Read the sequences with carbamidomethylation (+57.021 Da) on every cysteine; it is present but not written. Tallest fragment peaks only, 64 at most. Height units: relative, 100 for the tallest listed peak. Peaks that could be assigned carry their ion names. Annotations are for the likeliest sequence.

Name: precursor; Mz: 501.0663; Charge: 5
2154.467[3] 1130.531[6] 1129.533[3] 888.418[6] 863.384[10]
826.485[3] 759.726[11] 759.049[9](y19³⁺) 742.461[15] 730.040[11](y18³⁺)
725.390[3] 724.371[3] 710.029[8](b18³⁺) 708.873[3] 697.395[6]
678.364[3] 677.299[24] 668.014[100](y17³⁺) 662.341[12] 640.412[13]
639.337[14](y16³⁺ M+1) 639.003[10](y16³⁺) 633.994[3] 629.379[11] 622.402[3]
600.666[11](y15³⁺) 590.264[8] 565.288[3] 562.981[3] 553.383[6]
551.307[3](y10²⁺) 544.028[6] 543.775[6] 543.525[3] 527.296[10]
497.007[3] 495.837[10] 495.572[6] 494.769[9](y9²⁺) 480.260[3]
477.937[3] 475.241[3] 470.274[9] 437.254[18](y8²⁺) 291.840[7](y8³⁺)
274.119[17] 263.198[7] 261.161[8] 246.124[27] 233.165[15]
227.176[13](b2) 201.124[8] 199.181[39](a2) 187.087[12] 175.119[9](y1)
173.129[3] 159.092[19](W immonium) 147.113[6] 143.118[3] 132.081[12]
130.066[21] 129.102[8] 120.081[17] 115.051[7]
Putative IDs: {"LLSWSDNWREILDSKRGAAQR": "high"}
Molecular formula: C109H173N35O33; Bond coverage: 10 of 20; Protein: 5'(3')-deoxyribonucleotidase, cytosolic type (NT5C, Q8TCD5); Protein positions: 180-200; Measured neutral mass: 2500.295 Da

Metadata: The specimen is from Homo sapiens. Digestion was done with trypsin. Fragmented using HCD.